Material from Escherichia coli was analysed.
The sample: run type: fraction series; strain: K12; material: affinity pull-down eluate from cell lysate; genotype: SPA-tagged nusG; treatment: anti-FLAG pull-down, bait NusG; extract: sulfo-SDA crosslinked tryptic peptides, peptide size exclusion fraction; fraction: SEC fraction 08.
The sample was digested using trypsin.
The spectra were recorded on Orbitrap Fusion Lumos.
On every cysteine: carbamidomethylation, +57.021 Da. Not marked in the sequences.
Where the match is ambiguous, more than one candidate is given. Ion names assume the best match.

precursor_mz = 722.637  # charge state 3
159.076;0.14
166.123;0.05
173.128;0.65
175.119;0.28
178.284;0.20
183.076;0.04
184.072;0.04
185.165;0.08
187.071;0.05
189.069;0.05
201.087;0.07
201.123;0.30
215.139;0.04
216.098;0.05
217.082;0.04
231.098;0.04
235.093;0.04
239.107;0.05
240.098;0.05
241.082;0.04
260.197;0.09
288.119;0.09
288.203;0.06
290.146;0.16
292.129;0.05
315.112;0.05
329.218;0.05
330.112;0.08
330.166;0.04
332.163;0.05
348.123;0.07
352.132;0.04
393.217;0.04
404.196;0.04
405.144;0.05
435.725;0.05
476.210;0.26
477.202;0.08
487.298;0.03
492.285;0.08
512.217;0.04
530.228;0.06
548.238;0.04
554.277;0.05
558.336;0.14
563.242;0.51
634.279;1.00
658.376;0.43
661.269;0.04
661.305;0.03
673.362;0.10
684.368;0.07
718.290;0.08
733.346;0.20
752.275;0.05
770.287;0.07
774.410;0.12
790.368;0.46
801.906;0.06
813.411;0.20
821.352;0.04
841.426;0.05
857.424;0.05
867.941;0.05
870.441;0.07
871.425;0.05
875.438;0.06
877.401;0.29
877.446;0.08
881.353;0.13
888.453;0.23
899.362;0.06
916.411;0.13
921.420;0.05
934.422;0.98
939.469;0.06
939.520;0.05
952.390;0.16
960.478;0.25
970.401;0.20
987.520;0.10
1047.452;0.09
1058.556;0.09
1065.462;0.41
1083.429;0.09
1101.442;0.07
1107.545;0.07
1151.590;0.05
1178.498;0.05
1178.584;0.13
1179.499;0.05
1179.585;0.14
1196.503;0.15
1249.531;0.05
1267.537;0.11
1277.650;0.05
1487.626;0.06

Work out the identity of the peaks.
m/z 175.119: y1
m/z 290.146: y2
m/z 476.210: y4
m/z 563.242: y5
m/z 634.279: y6
m/z 733.346: y7
m/z 790.368: y8
m/z 877.401: y9
m/z 934.422: y10
m/z 1065.462: y11
m/z 1196.503: y12
m/z 1267.537: y13
m/z 1487.626: y15
m/z 201.123: b2
m/z 332.163: b3
m/z 548.238: b5
m/z 899.362: b8
m/z 970.401: b9
m/z 1101.442: b10
m/z 916.411: y10-H2O
m/z 1047.452: y11-H2O
m/z 1178.498: y12-H2O
m/z 1249.531: y13-H2O
m/z 530.228: b5-H2O
m/z 661.269: b6-H2O
m/z 718.290: b7-H2O
m/z 881.353: b8-H2O
m/z 952.390: b9-H2O
m/z 1083.429: b10-H2O
m/z 173.128: a2
m/z 159.076: int AS
m/z 187.071: int GE
m/z 189.069: int MG
m/z 216.098: int ASG
m/z 217.082: int SE
m/z 292.129: int GYA
m/z 330.112: int MSE-H2O
m/z 348.123: int MSE
m/z 352.132: int MGY
m/z 405.144: int SEMG
m/z 1179.499: y12-H2O isotope

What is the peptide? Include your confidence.
TVMSEMGYAMMGSGVASGEDR (99%)